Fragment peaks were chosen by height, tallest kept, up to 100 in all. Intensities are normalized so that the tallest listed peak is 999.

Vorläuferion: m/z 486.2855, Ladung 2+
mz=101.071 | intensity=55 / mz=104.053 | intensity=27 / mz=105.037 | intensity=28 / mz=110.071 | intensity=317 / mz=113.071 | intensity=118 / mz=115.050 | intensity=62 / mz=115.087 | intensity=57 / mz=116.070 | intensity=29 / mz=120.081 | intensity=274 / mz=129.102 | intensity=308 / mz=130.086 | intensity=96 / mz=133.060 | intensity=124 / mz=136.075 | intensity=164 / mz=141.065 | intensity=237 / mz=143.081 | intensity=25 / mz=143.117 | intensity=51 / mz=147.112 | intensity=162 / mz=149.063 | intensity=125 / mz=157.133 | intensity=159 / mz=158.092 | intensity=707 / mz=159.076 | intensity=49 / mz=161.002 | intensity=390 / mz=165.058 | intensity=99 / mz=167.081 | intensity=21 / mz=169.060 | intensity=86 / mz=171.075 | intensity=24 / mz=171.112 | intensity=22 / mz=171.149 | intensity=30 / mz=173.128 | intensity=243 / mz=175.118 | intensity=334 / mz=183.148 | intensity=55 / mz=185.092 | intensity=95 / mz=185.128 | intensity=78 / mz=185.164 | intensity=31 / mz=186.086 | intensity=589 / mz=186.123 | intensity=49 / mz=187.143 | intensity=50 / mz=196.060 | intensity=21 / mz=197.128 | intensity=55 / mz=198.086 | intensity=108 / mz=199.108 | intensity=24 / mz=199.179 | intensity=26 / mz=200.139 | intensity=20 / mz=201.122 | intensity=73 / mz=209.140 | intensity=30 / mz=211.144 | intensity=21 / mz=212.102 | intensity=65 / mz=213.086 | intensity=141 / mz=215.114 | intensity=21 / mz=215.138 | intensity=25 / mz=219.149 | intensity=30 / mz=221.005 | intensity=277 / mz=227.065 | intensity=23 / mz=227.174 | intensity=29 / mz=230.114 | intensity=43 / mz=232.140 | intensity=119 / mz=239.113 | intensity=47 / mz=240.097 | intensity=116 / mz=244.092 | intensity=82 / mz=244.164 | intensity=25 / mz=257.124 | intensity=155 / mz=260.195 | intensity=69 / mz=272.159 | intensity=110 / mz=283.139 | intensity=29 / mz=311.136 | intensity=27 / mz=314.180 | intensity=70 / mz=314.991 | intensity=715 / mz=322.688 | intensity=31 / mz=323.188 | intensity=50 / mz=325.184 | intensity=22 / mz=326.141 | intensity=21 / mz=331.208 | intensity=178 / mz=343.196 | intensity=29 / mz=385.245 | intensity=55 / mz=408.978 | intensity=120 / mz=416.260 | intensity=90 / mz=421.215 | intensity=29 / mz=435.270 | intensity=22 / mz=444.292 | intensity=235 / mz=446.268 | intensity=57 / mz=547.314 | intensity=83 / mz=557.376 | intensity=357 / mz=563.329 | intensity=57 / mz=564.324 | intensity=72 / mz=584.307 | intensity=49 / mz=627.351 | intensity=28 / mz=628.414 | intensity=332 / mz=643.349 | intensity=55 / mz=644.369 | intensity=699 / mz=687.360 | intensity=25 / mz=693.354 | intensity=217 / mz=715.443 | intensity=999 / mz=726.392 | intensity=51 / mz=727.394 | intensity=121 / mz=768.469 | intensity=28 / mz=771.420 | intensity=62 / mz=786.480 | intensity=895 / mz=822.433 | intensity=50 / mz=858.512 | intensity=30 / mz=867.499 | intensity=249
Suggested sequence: NAASALLVGR
Probability: 99%
Modifications: none
Chemical formula: C41H74N14O13
Theoretical neutral mass: 970.5560 Da
Bond coverage: 8 of 9
Neutral mass: 970.556 Da
Order not shown by the fragments: N1-A2
Explained peaks:
mz,ion
715.443,y7+
786.480,y8+
158.092,a2+
186.086,b2+
557.376,y5+
175.118,y1+
628.414,y6+
444.292,y4+
331.208,y3+
257.124,b3+
232.140,y2+
240.097,b3-NH3+
272.159,internal-SAL
169.060,b2-NH3+
314.180,y3-NH3+
212.102,internal-AAS-H2O
385.245,internal-SALL
239.113,b3-H2O+
230.114,internal-AAS
343.196,internal-ASAL
768.469,y8-H2O+
326.141,b4-H2O+
215.114,y2-NH3+

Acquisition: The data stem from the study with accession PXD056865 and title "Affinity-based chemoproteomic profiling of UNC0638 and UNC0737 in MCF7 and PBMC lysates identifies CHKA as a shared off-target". Sample origin: Homo sapiens. Sample conditions: strain: peripheral blood mononuclear cells; material: whole cell lysate; extract: affinity pull-down on immobilised UNC0965 (biotinylated UNC0638). The digestion used trypsin. Measured on Q Exactive. Peaks come from MaxQuant's processed lists, in which most multiply charged fragments are given as 1+.